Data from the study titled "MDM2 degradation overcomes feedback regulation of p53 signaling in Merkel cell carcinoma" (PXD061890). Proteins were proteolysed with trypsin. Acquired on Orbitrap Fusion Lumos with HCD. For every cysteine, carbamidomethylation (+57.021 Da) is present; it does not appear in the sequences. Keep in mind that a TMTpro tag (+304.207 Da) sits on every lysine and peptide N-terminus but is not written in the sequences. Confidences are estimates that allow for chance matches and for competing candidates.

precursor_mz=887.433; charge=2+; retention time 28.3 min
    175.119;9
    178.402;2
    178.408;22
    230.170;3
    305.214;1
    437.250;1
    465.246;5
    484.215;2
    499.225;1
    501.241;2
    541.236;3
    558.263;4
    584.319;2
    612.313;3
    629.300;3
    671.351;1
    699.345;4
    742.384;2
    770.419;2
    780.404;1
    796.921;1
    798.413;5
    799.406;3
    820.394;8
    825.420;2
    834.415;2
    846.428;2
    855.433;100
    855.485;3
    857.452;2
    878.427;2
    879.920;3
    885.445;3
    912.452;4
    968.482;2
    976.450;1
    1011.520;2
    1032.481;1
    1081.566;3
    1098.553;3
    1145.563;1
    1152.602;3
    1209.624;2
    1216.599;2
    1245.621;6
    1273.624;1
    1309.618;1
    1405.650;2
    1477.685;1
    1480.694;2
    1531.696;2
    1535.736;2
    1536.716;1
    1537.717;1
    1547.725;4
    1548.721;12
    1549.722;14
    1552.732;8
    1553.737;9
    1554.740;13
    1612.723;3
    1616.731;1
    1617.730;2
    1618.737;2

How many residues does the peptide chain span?
It contains 13 residues.

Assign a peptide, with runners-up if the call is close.
CFSVSM[+15.9949]LAGPNDR
Reliability: 0.99
Competing matches: n/a

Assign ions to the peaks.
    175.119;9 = y1+
    178.402;2 = unassigned
    178.408;22 = unassigned
    230.170;3 = unassigned
    305.214;1 = whole tag
    437.250;1 = a1+
    465.246;5 = b1+
    484.215;2 = y4-NH3+
    499.225;1 = unassigned
    501.241;2 = y4+
    541.236;3 = y5-NH3+
    558.263;4 = y5+
    584.319;2 = a2+
    612.313;3 = b2+
    629.300;3 = y6+
    671.351;1 = a3+
    699.345;4 = b3+
    742.384;2 = y7+
    770.419;2 = a4+
    780.404;1 = b4-H2O+
    796.921;1 = unassigned
    798.413;5 = b4+
    799.406;3 = unassigned
    820.394;8 = unassigned
    825.420;2 = y8-CH4SO+
    834.415;2 = unassigned
    846.428;2 = unassigned
    855.433;100 = parent-CH4SO++
    855.485;3 = unassigned
    857.452;2 = a5+
    878.427;2 = parent-H2O++
    879.920;3 = unassigned
    885.445;3 = b5+
    912.452;4 = y9-CH4SO+
    968.482;2 = b6-CH4SO+
    976.450;1 = y9+
    1011.520;2 = y10-CH4SO+
    1032.481;1 = b6+
    1081.566;3 = b7-CH4SO+
    1098.553;3 = y11-CH4SO+
    1145.563;1 = b7+
    1152.602;3 = b8-CH4SO+
    1209.624;2 = b9-CH4SO+
    1216.599;2 = b8+
    1245.621;6 = a9+
    1273.624;1 = b9+
    1309.618;1 = y12+
    1405.650;2 = unassigned
    1477.685;1 = unassigned
    1480.694;2 = unassigned
    1531.696;2 = unassigned
    1535.736;2 = unassigned
    1536.716;1 = unassigned
    1537.717;1 = unassigned
    1547.725;4 = unassigned
    1548.721;12 = unassigned
    1549.722;14 = unassigned
    1552.732;8 = unassigned
    1553.737;9 = unassigned
    1554.740;13 = unassigned
    1612.723;3 = unassigned
    1616.731;1 = unassigned
    1617.730;2 = unassigned
    1618.737;2 = unassigned

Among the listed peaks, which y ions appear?
y1, y4, y5, y6, y7, y9 and y12.